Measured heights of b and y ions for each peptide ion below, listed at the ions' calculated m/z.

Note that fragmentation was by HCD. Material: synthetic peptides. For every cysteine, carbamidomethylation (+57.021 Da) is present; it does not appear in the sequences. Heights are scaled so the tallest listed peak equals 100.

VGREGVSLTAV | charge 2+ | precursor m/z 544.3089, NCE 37
685.363, 100 (b7)
798.447, 63 (b8)
189.123, 57 (y2)
598.331, 47 (b6)
118.086, 45 (y1)
899.495, 38 (b9)
970.532, 17 (b10)
450.251, 12 (b9++)
499.262, 12 (b5)
313.198, 8 (b3)
343.185, 5 (b7++)
442.241, 5 (b4)
988.542, 5 (y10)
290.171, 4 (y3)
485.769, 4 (b10++)
399.727, 3 (b8++)

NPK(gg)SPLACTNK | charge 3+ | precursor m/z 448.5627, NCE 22
593.271, 100 (y5)
362.203, 51 (y3)
522.234, 41 (y4)
615.319, 33 (y10++)
297.139, 13 (y5++)
376.208, 13 (b6++)
402.208, 13 (y7++)
706.355, 10 (y6)
566.793, 9 (y9++)
803.408, 9 (y7)
541.273, 7 (b4)
261.621, 6 (y4++)
319.666, 5 (b5++)
411.727, 5 (b7++)
751.410, 5 (b6)
212.103, 4 (b2)
445.724, 4 (y8++)
261.156, 3 (y2)
271.140, 3 (b4++)
454.241, 3 (b3)
147.113, 2 (y1)
542.266, 2 (b9++)
822.447, 2 (b7)
890.440, 2 (y8)
491.742, 1 (b8++)

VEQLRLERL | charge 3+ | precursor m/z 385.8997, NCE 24
528.812, 100 (y8++)
464.290, 60 (y7++)
229.118, 6 (b2)
400.261, 6 (y6++)
343.719, 2 (y5++)

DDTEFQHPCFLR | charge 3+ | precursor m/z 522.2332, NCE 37
692.355, 100 (y5)
829.414, 22 (y6)
231.061, 18 (b2)
346.681, 15 (y5++)
415.211, 15 (y6++)
595.302, 13 (y4)
175.119, 12 (y1)
435.271, 6 (y3)
552.774, 6 (y8++)
957.472, 5 (y7)
617.295, 4 (y9++)
288.203, 3 (y2)
667.819, 3 (y10++)
1104.541, 3 (y8)
332.109, 2 (b3)

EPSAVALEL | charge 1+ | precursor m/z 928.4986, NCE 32
555.277, 100 (b6)
484.240, 69 (b5)
385.172, 51 (b4)
668.361, 43 (b7)
797.404, 16 (b8)
261.145, 8 (y2)
314.135, 8 (b3)
227.103, 6 (b2)
374.229, 6 (y3)
445.266, 2 (y4)
544.334, 2 (y5)

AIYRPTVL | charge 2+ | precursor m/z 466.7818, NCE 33
748.435, 100 (y6)
702.393, 27 (b6)
132.102, 22 (y1)
801.462, 14 (b7)
185.128, 10 (b2)
504.293, 10 (b4)
585.372, 8 (y5)
429.271, 6 (y4)
231.170, 4 (y2)
861.519, 4 (y7)

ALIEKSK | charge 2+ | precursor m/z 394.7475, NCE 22
604.366, 100 (y5)
185.128, 31 (b2)
491.282, 29 (y4)
302.687, 21 (y5++)
359.229, 20 (y6++)
362.240, 6 (y3)
717.451, 5 (y6)
234.145, 3 (y2)
298.213, 3 (b3)
147.113, 1 (y1)
427.255, 1 (b4)

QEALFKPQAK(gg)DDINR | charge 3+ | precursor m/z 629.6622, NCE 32
585.797, 100 (y9++)
1170.586, 91 (y9)
649.844, 47 (y10++)
632.300, 43 (y5)
945.475, 33 (y7)
402.246, 30 (y3)
815.439, 30 (y13++)
723.378, 29 (y11++)
517.273, 27 (y4)
874.438, 21 (y6)
258.108, 14 (b2)
779.920, 12 (y12++)
175.119, 10 (y1)
1073.533, 10 (y8)
329.146, 9 (b3)
289.162, 7 (y2)
437.723, 3 (y6++)
473.241, 3 (y7++)
879.960, 3 (y14++)
1013.541, 3 (b9)
1298.681, 3 (y10)
537.270, 2 (y8++)
814.446, 2 (b7)
259.140, 1 (y4++)
589.298, 1 (b5)
1445.750, 1 (y11)

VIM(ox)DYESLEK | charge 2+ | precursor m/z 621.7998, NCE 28
1030.440, 100 (y8)
883.404, 46 (y7)
572.266, 32 (y9++)
213.160, 29 (b2)
515.724, 21 (y8++)
768.377, 17 (y6)
476.271, 13 (y4)
605.314, 11 (y5)
360.195, 10 (b3)
967.444, 8 (b8)
1143.524, 7 (y9)
147.113, 6 (y1)
276.155, 5 (y2)
389.239, 3 (y3)
475.222, 3 (b4)

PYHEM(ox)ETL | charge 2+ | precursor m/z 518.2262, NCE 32
402.155, 100 (b6++)
337.634, 93 (b5++)
803.303, 93 (b6)
132.102, 92 (y1)
233.150, 81 (y2)
452.679, 65 (b7++)
674.260, 64 (b5)
398.182, 63 (b3)
527.225, 60 (b4)
904.351, 36 (b7)
264.116, 14 (b4++)
261.123, 13 (b2)

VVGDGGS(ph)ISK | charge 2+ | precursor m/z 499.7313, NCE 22
800.319, 100 (y8)
199.144, 41 (b2)
899.387, 10 (y9)
628.270, 7 (y6)
371.193, 3 (b4)
450.197, 3 (y9++)
743.297, 3 (y7)
256.166, 2 (b3)
147.113, 1 (y1)

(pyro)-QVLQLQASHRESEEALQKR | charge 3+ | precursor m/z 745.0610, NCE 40
175.119, 100 (y1)
324.192, 58 (b3)
770.895, 56 (y13++)
834.924, 55 (y14++)
891.466, 53 (y15++)
735.376, 29 (y12++)
615.394, 27 (y5)
452.250, 24 (b4)
955.496, 22 (y16++)
691.860, 19 (y11++)
744.436, 17 (y6)
1089.553, 17 (y9)
623.331, 16 (y10++)
960.511, 16 (y8)
431.272, 13 (y3)
303.214, 11 (y2)
544.357, 10 (y4)
565.334, 6 (b5)
873.479, 6 (y7)
211.108, 5 (b2)
1012.038, 3 (y17++)
545.280, 2 (y9++)
308.200, 1 (y5++)
809.895, 1 (b14++)

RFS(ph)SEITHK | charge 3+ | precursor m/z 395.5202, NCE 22
385.219, 100 (y3)
304.177, 72 (b2)
498.303, 62 (y4)
249.655, 41 (y4++)
687.250, 21 (b5)
284.172, 14 (y2)
147.113, 10 (y1)
357.693, 8 (y6++)
193.113, 7 (y3++)
627.346, 7 (y5)
314.177, 4 (y5++)
558.207, 3 (b4)
519.724, 1 (b8++)
800.334, 1 (b6)
901.382, 1 (b7)

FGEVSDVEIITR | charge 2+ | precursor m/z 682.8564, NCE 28
932.505, 100 (y8)
334.140, 52 (b3)
1031.573, 33 (y9)
845.473, 25 (y7)
205.097, 22 (b2)
631.377, 22 (y5)
730.446, 17 (y6)
433.208, 13 (b4)
1217.637, 11 (y11)
389.251, 10 (y3)
502.335, 9 (y4)
276.167, 7 (y2)
1160.616, 6 (y10)
175.119, 3 (y1)
635.267, 3 (b6)
520.240, 2 (b5)
734.336, 2 (b7)
863.378, 2 (b8)
976.462, 2 (b9)
516.290, 1 (y9++)
580.812, 1 (y10++)